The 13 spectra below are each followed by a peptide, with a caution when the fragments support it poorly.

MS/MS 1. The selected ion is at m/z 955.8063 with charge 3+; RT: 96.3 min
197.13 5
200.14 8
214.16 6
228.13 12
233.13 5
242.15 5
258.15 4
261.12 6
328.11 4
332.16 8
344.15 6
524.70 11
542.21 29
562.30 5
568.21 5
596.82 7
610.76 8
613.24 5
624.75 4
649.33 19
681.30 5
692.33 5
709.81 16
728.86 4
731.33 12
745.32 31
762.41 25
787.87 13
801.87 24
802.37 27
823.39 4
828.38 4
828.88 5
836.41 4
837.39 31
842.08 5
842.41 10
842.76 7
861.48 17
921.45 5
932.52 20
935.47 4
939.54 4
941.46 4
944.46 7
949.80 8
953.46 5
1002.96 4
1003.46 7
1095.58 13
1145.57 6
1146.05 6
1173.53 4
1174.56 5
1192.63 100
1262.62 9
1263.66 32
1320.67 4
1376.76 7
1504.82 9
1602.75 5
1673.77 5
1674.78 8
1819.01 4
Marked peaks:
| m/z | ion |
|---|---|
| 200.14 | a2 |
| 228.13 | b2 |
| 233.13 | int(PY-CO) |
| 242.15 | int(LGA) |
| 261.12 | int(PY) |
| 332.16 | b6²⁺ |
| 524.70 | b9²⁺ |
| 562.30 | y5 |
| 568.21 | b10²⁺ |
| 596.82 | y11²⁺ |
| 624.75 | b11²⁺ |
| 649.33 | y6 |
| 681.30 | b12²⁺ |
| 709.81 | b13²⁺ |
| 745.32 | b14²⁺ |
| 762.41 | y7 |
| 801.87 | b15²⁺ |
| 802.37 | b15²⁺ iso1 |
| 828.38 | b16-H2O²⁺ |
| 828.88 | b16-NH3²⁺ |
| 837.39 | b16²⁺ |
| 842.08 | y24³⁺ |
| 842.41 | y24³⁺ iso1 |
| 861.48 | y8 |
| 932.52 | y9 |
| 949.80 | p-H2O³⁺ |
| 1002.96 | b19²⁺ |
| 1003.46 | b19²⁺ iso1 |
| 1095.58 | y10 |
| 1145.57 | y22²⁺ |
| 1192.63 | y11 |
| 1262.62 | y24²⁺ |
| 1263.66 | y12 |
| 1376.76 | y13 |
| 1504.82 | y15 |
| 1602.75 | b15 |
| 1673.77 | b16 |
| 1674.78 | b16 iso1 |
Peptide call: NLNPHSTMDSILGALAPYAVLSSSNVR with a potassium ion in place of a proton (+37.956 Da); the site is not settled (90%)
Organism: Homo sapiens

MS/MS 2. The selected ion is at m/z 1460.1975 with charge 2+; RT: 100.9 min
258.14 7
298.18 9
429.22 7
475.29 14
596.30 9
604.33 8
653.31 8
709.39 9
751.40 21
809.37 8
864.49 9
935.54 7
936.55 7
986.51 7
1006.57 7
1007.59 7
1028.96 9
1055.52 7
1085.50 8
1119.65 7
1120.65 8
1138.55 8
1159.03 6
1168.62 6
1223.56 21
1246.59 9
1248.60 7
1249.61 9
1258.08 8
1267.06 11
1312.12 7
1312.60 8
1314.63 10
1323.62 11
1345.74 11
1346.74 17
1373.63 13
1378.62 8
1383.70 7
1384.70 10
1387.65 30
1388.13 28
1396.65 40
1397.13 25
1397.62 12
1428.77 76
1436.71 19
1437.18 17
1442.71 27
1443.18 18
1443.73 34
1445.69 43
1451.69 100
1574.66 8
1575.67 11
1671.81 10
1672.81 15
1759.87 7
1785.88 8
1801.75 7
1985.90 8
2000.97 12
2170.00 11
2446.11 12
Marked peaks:
| m/z | ion |
|---|---|
| 258.14 | y2-NH3 |
| 298.18 | b3 |
| 429.22 | b4 |
| 475.29 | y4 |
| 604.33 | y5 |
| 751.40 | y6 |
| 864.49 | y7 |
| 935.54 | y8 |
| 936.55 | y8 iso1 |
| 1006.57 | y9 |
| 1055.52 | y19-H2O²⁺ |
| 1119.65 | y10 |
| 1120.65 | y10 iso1 |
| 1248.60 | b11 |
| 1249.61 | b11 iso1 |
| 1383.70 | y12 |
| 1384.70 | y12 iso1 |
| 1451.69 | p-NH3²⁺ |
| 1671.81 | y15 |
| 1672.81 | y15 iso1 |
Peptide call: SPLMSEFQSQISSNPELAAIFESIQK plus a calcium ion in place of two protons (+37.947 Da), site not determined (40%)

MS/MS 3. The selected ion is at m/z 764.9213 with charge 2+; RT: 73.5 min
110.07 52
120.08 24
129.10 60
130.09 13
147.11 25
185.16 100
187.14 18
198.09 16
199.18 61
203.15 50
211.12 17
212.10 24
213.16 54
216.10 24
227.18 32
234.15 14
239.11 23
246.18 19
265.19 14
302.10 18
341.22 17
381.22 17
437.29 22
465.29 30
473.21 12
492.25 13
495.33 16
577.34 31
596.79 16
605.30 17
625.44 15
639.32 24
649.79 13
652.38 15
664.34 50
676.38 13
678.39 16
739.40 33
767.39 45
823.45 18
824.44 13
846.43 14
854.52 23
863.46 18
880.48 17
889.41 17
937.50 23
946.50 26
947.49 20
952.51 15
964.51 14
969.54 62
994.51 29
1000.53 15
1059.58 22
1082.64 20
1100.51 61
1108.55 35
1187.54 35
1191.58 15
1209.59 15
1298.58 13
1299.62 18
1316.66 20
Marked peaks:
| m/z | ion |
|---|---|
| 120.08 | imm F |
| 129.10 | y1-H2O |
| 130.09 | y1-NH3 |
| 147.11 | y1 |
| 185.16 | a2 |
| 213.16 | b2 |
| 234.15 | y2 |
| 381.22 | y3 |
| 577.34 | y5 |
| 678.39 | y6 |
| 846.43 | y8-NH3 |
| 863.46 | y8 |
| 946.50 | y9 |
| 952.51 | b9 |
| 1059.58 | y10 |
| 1316.66 | y12 |
Peptide call: VLEQLT(-h2o)GQTPVFSK (75%); alternatively VLE(-h2o)QLTGQTPVFSK (10%)
The fragments leave the site open.

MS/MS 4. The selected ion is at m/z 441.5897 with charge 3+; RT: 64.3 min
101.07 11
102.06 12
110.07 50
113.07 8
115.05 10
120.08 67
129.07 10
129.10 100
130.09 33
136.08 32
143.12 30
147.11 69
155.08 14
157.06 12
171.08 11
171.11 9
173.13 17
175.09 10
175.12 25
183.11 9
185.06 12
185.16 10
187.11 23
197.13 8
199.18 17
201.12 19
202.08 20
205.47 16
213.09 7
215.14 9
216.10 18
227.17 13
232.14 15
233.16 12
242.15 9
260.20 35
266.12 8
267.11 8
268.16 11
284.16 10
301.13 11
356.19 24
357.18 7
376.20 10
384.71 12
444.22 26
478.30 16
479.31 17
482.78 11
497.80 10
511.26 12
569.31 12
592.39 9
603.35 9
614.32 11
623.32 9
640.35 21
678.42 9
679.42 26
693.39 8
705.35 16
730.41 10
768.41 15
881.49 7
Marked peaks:
| m/z | ion |
|---|---|
| 101.07 | imm Q |
| 110.07 | imm H |
| 175.12 | y1 |
| 216.10 | b2 |
| 376.20 | y6-NH3²⁺ |
| 384.71 | y6²⁺ |
| 497.80 | y8²⁺ |
| 569.31 | y4 |
| 640.35 | y5 |
| 768.41 | y6 |
| 881.49 | y7 |
Peptide call: TNLLLQAH(cam)LSR (70%)

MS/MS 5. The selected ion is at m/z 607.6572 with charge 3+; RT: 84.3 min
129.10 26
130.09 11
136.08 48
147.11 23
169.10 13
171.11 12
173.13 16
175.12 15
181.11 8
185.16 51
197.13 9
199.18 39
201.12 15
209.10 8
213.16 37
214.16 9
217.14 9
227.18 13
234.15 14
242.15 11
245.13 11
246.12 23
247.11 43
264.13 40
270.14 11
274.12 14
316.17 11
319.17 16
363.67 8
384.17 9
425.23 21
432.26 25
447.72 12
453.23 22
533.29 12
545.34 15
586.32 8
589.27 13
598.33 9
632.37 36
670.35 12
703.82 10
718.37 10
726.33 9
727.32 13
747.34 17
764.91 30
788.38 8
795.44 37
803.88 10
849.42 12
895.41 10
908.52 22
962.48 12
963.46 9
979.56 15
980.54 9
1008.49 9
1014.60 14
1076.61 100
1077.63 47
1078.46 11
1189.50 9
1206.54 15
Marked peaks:
| m/z | ion |
|---|---|
| 136.08 | imm Y |
| 169.10 | int(PA) |
| 173.13 | int(SL-CO) |
| 175.12 | y1 |
| 181.11 | int(AH-CO) |
| 199.18 | int(LL-CO) |
| 201.12 | int(SL) |
| 209.10 | int(AH) |
| 217.14 | int(PF-CO) |
| 227.18 | int(LL) |
| 245.13 | int(PF) |
| 264.13 | a2 |
| 274.12 | b2-H2O |
| 316.17 | int(PFA) |
| 319.17 | y3 |
| 363.67 | b6-H2O²⁺ |
| 432.26 | y4 |
| 447.72 | b8-H2O²⁺ |
| 453.23 | int(PFAH) |
| 545.34 | y5 |
| 589.27 | b5-H2O |
| 598.33 | y11-H2O²⁺ |
| 632.37 | y6 |
| 726.33 | b6-H2O |
| 727.32 | b6-NH3 |
| 764.91 | y14²⁺ |
| 795.44 | y7 |
| 895.41 | b8-NH3 |
| 908.52 | y8 |
| 979.56 | y9 |
| 1008.49 | b9-NH3 |
| 1076.61 | y10 |
Peptide call: QYPFAHPAIYSLLSGR at M+1 (99%)
Explained intensity: 55%; Backbone bonds with an ion: 10 of 15; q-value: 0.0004; Organism: Homo sapiens

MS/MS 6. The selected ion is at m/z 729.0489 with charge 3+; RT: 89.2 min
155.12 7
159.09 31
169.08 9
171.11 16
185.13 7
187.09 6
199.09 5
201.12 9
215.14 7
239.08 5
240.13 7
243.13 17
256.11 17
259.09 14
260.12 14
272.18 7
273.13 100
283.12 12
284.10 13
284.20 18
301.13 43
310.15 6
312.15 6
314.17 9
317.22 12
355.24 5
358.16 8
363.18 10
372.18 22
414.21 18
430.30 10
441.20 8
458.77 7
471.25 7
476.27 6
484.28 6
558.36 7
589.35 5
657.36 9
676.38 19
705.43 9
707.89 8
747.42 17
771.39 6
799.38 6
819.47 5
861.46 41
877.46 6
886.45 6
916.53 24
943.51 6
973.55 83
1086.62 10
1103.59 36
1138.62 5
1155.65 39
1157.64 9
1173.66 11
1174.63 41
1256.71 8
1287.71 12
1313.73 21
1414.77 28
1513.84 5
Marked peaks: none made
Peptide call: unassigned

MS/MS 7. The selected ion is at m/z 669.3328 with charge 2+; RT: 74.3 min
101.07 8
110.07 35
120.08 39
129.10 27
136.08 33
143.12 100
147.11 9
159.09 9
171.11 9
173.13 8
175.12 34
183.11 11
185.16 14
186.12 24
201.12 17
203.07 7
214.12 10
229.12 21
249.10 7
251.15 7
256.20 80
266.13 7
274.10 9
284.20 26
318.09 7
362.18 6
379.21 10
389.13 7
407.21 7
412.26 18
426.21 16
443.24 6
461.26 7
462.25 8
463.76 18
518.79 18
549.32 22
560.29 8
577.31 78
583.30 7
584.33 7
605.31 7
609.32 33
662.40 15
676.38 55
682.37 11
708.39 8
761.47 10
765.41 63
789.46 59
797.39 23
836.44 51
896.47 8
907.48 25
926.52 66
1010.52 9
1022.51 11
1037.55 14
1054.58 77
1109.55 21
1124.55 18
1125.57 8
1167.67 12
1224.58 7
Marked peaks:
| m/z | ion |
|---|---|
| 120.08 | imm F |
| 175.12 | y1 |
| 201.12 | a2 |
| 229.12 | b2 |
| 274.10 | int(SDA) |
| 318.09 | int(DSD) |
| 389.13 | int(DSDA) |
| 462.25 | y3 |
| 609.32 | y4 |
| 708.39 | y5 |
| 765.41 | y6 |
| 836.44 | y7 |
| 907.48 | y8 |
| 1022.51 | y9 |
| 1109.55 | y10 |
| 1224.58 | y11 |
Peptide call: LDSDAAGVFC(pam)IR (75%)

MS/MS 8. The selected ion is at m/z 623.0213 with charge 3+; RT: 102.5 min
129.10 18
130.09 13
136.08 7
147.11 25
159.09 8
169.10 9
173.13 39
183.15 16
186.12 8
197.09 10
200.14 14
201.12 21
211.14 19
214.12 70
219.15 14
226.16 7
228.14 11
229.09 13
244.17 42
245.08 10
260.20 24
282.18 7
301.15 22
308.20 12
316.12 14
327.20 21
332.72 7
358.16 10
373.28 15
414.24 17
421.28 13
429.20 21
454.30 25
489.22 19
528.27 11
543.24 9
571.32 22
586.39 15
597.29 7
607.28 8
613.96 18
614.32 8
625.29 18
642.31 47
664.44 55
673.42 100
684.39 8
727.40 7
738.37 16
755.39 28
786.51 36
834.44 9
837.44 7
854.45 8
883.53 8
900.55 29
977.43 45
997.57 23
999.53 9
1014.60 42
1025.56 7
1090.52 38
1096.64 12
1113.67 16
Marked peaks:
| m/z | ion |
|---|---|
| 129.10 | y1-H2O |
| 130.09 | y1-NH3 |
| 147.11 | y1 |
| 159.09 | imm W |
| 173.13 | a2 |
| 201.12 | b2 |
| 226.16 | y2-H2O |
| 244.17 | y2 |
| 308.20 | int(PLP) |
| 332.72 | y6²⁺ |
| 421.28 | int(IPLP) |
| 454.30 | y4 |
| 614.32 | b5 |
| 664.44 | y6 |
| 977.43 | b8 |
| 1090.52 | b9 |
Peptide call: TVLWNPEDLIPLPIPK with a sodium ion in place of a proton (+21.982 Da); the site is not settled (90%)
Organism: Homo sapiens

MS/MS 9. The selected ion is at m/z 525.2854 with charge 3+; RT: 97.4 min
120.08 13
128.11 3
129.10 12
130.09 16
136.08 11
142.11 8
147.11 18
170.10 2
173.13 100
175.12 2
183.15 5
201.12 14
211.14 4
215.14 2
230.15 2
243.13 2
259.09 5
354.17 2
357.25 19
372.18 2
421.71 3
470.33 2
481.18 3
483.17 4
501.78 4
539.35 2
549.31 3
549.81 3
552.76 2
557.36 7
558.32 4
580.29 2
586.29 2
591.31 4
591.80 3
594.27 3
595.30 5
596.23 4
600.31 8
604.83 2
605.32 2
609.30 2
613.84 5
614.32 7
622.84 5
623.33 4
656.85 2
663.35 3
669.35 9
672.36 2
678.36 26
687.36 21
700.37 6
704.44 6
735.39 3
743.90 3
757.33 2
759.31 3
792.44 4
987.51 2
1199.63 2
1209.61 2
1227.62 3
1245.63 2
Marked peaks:
| m/z | ion |
|---|---|
| 120.08 | imm F |
| 129.10 | y1-H2O |
| 130.09 | y1-NH3 |
| 136.08 | imm Y |
| 147.11 | y1 |
| 173.13 | a2 |
| 183.15 | int(LP-CO) |
| 201.12 | b2 |
| 211.14 | int(LP) |
| 215.14 | int(LE-CO) |
| 243.13 | int(LE) |
| 357.25 | y3 |
| 470.33 | y4 |
| 539.35 | y5-H2O |
| 557.36 | y5 |
| 594.27 | b5 |
| 613.84 | y10-H2O²⁺ |
| 614.32 | y10-NH3²⁺ |
| 622.84 | y10²⁺ |
| 678.36 | y11-H2O²⁺ |
| 687.36 | y11²⁺ |
| 704.44 | y6 |
| 735.39 | y12-NH3²⁺ |
| 743.90 | y12²⁺ |
| 757.33 | b6 |
Peptide call: SLEEIYLFSLPIK with a sodium ion in place of a proton (+21.982 Da) (unlocalised) (90%)
Organism: Homo sapiens

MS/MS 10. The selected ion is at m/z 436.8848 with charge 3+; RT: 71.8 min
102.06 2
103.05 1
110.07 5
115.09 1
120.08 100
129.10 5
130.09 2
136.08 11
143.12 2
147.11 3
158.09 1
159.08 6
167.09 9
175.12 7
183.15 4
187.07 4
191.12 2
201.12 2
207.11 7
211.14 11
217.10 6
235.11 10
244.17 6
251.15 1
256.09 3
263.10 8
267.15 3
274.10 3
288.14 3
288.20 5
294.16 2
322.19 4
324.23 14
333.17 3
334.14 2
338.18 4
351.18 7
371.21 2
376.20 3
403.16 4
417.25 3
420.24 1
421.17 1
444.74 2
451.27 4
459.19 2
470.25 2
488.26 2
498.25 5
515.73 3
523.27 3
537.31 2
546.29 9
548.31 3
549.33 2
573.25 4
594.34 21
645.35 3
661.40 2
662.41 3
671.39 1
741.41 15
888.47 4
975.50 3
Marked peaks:
| m/z | ion |
|---|---|
| 110.07 | imm H |
| 120.08 | imm F |
| 129.10 | y1-H2O |
| 130.09 | y1-NH3 |
| 147.11 | y1 |
| 159.08 | int(AS) |
| 187.07 | int(DA) |
| 235.11 | a2 |
| 244.17 | y2 |
| 256.09 | int(DAS-H2O) |
| 263.10 | b2 |
| 274.10 | int(DAS) |
| 294.16 | int(VH(cam)) |
| 334.14 | b3 |
| 351.18 | int(GVH(cam)) |
| 371.21 | y6²⁺ |
| 403.16 | b4-H2O |
| 421.17 | b4 |
| 444.74 | y7²⁺ |
| 488.26 | y8²⁺ |
| 498.25 | int(FGVH(cam)) |
| 537.31 | y4 |
| 594.34 | y5 |
| 741.41 | y6 |
| 888.47 | y7 |
| 975.50 | y8 |
Peptide call: FDASFFGVH(cam)PK (75%)

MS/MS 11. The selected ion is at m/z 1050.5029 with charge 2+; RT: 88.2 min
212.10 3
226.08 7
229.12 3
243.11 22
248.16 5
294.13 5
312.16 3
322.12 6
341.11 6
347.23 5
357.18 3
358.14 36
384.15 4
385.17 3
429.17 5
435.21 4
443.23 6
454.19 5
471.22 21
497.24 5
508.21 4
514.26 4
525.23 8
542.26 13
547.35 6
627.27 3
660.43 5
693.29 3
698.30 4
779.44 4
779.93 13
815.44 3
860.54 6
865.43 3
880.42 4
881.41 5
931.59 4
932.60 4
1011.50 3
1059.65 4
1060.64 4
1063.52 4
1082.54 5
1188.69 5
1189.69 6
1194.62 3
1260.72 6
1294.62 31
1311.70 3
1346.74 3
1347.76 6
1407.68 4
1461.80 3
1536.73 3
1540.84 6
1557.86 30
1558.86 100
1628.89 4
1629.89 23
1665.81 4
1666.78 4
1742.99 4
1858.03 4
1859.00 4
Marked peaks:
| m/z | ion |
|---|---|
| 294.13 | a2 |
| 322.12 | b2 |
| 435.21 | b3 |
| 693.29 | b5 |
| 881.41 | y15-NH3²⁺ |
| 1082.54 | y9 |
| 1294.62 | y11 |
| 1407.68 | y12 |
| 1536.73 | y13 |
| 1665.81 | y14 |
Peptide call: C(pam)FIEEIPDETMVIGNYR (40%)

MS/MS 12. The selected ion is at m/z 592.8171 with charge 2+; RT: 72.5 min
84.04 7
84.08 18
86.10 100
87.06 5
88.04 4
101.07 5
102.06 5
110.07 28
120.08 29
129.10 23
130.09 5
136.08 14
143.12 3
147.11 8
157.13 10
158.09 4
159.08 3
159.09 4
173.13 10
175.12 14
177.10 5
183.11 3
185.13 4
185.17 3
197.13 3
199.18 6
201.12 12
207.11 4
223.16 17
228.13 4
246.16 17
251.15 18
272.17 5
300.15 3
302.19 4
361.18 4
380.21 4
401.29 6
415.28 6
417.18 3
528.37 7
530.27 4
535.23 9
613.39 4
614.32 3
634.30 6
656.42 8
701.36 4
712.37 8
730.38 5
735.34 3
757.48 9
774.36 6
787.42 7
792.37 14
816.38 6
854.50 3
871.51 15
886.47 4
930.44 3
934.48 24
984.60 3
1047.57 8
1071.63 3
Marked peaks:
| m/z | ion |
|---|---|
| 86.10 | imm L/I |
| 88.04 | imm D |
| 110.07 | imm H |
| 120.08 | imm F |
| 158.09 | y1-NH3 |
| 175.12 | y1 |
| 223.16 | a2 |
| 251.15 | b2 |
| 380.21 | b3-H2O |
| 401.29 | y3 |
| 787.42 | y6 |
| 934.48 | y7 |
| 1047.57 | y8 |
Peptide call: HLFC(pam)PDLLR (70%)

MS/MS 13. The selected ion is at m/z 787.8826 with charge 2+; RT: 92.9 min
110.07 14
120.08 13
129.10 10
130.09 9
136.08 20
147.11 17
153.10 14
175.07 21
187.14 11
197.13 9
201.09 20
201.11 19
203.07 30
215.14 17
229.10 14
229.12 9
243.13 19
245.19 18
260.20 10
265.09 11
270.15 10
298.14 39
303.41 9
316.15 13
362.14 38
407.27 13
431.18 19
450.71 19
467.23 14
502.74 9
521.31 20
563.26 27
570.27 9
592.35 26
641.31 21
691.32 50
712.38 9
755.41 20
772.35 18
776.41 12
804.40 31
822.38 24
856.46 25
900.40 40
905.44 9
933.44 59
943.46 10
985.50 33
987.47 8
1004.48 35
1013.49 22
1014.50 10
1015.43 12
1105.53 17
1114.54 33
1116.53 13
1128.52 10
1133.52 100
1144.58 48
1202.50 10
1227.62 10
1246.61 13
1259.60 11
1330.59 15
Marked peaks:
| m/z | ion |
|---|---|
| 110.07 | imm H |
| 120.08 | imm F |
| 175.07 | a2 |
| 203.07 | b2 |
| 245.19 | y2 |
| 298.14 | b3-H2O |
| 316.15 | b3 |
| 431.18 | b4 |
| 570.27 | int(PSFTH) |
| 641.31 | int(PSFTHA) |
| 712.38 | y6 |
| 943.46 | y8-NH3 |
| 1144.58 | y10 |
| 1202.50 | b11 |
| 1259.60 | y11 |
| 1330.59 | b12 |
Peptide call: DSLDPSFTHAMQLL (85%)
Explained intensity: 23%; Backbone bonds with an ion: 6 of 13; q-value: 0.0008; Organism: Homo sapiens; Termini: one end was not made by the enzyme

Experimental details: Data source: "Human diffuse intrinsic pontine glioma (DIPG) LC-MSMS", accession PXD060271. The sample is from Homo sapiens. Conditions of this sample: material: cells; extract: anti-Flag immunoprecipitation. Peptides were generated by digestion with trypsin. For these measurements the instrument was Q Exactive HF and fragmentation was done by HCD.